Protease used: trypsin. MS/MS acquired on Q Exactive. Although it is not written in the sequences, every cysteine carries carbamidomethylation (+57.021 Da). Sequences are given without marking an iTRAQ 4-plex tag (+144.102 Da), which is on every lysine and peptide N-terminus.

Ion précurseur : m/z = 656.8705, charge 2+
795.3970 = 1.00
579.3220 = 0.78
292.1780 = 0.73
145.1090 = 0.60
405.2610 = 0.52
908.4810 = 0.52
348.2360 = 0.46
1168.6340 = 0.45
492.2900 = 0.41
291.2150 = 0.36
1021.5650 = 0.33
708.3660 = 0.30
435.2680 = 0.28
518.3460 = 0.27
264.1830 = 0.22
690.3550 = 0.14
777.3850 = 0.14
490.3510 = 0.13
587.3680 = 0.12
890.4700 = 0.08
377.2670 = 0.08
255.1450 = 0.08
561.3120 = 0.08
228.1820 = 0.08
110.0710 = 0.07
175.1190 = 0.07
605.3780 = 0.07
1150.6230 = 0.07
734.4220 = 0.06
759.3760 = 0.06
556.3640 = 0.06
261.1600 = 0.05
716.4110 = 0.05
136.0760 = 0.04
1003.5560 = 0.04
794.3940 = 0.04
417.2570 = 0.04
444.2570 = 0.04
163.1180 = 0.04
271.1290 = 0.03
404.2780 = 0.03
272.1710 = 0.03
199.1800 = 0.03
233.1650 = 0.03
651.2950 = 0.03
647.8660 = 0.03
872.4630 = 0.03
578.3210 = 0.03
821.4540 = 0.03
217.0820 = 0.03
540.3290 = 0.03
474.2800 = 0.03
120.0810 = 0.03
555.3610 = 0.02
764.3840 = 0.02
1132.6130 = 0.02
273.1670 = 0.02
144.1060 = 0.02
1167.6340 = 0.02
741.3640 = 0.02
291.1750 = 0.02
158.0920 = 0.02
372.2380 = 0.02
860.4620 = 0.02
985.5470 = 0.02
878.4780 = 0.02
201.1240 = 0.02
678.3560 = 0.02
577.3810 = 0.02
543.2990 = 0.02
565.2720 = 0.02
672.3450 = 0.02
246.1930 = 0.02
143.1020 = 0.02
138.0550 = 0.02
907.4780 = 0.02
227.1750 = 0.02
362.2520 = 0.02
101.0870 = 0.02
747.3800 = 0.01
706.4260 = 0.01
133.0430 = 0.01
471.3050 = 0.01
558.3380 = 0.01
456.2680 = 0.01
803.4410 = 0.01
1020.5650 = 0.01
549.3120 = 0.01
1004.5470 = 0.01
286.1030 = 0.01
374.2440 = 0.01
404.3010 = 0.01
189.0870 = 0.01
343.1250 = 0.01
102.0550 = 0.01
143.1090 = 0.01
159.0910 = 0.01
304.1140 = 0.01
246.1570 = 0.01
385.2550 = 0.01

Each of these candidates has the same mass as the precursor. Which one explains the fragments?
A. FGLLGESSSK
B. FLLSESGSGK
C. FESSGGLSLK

Candidate B.

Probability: 0.99
Peak assignments: 291.2150: y1, 348.2360: y2, 435.2680: y3, 492.2900: y4, 579.3220: y5, 708.3660: y6, 795.3970: y7, 908.4810: y8, 1021.5650: y9, 292.1780: b1, 405.2610: b2, 518.3460: b3, 605.3780: b4, 734.4220: b5, 821.4540: b6, 878.4780: b7, 417.2570: y3-H2O, 474.2800: y4-H2O, 561.3120: y5-H2O, 690.3550: y6-H2O, 777.3850: y7-H2O, 890.4700: y8-H2O, 1003.5560: y9-H2O, 1004.5470: y9-NH3, 587.3680: b4-H2O, 716.4110: b5-H2O, 803.4410: b6-H2O, 860.4620: b7-H2O, 264.1830: a1, 377.2670: a2, 490.3510: a3, 577.3810: a4, 706.4260: a5, 647.8660: precursor-H2O^2, 189.0870: internal SE-CO, 199.1800: internal LL-CO, 201.1240: internal LS, 217.0820: internal SE, 227.1750: internal LL, 286.1030: internal SES-H2O, 304.1140: internal SES, 102.0550: immonium E, 120.0810: immonium F, 145.1090: whole tag